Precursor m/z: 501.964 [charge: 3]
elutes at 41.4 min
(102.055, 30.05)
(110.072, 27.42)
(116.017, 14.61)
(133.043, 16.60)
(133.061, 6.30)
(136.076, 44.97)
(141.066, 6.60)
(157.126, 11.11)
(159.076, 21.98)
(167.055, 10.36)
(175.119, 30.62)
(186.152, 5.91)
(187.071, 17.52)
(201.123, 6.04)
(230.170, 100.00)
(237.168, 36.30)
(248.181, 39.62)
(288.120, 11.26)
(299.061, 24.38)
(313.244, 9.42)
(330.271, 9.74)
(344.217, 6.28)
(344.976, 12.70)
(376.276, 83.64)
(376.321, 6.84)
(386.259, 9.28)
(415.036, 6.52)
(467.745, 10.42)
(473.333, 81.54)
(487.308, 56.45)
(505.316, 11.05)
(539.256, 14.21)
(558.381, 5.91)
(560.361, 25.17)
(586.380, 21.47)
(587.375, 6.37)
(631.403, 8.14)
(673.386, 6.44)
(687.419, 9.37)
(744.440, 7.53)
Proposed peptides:
* K(tmt)EVTGEASPK(tmt) (prob. 95%)
Mods: a TMT 6/10/11-plex tag on K1 and a TMT 6/10/11-plex tag on K10 | Elemental formula: C60[13C]8H116N14[15N]2O21 | Bond coverage: 8 of 9 | Measured neutral mass: 1502.870 Da
Assigned peaks:
(102.055, 30.05) = immonium E
(110.072, 27.42) = ?
(116.017, 14.61) = ?
(133.043, 16.60) = ?
(133.061, 6.30) = ?
(136.076, 44.97) = ?
(141.066, 6.60) = internal-TG-H2O
(157.126, 11.11) = ?
(159.076, 21.98) = internal-TG
(167.055, 10.36) = ?
(175.119, 30.62) = ?
(186.152, 5.91) = ?
(187.071, 17.52) = internal-GE
(201.123, 6.04) = internal-VT
(230.170, 100.00) = intact tag
(237.168, 36.30) = y(2)++
(248.181, 39.62) = ?
(288.120, 11.26) = internal-TGE
(299.061, 24.38) = ?
(313.244, 9.42) = ?
(330.271, 9.74) = a(1)
(344.217, 6.28) = b(4)++
(344.976, 12.70) = ?
(376.276, 83.64) = y(1)
(376.321, 6.84) = ?
(386.259, 9.28) = ?
(415.036, 6.52) = ?
(467.745, 10.42) = ?
(473.333, 81.54) = y(2)
(487.308, 56.45) = b(2)
(505.316, 11.05) = ?
(539.256, 14.21) = ?
(558.381, 5.91) = a(3)
(560.361, 25.17) = y(3)
(586.380, 21.47) = b(3)
(587.375, 6.37) = ?
(631.403, 8.14) = y(4)
(673.386, 6.44) = ?
(687.419, 9.37) = b(4)
(744.440, 7.53) = b(5)

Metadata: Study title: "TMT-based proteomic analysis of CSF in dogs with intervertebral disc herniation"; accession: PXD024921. Organism: Canis lupus familiaris. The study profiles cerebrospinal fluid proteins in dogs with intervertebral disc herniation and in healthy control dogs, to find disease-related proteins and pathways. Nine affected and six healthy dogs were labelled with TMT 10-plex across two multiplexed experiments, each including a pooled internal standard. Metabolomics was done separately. Sample conditions: material: cerebrospinal fluid; multiplexed groups: intervertebral disc herniation and healthy control, with pooled internal standard. The digest was prepared with trypsin. Note that the instrument was Q Exactive Plus.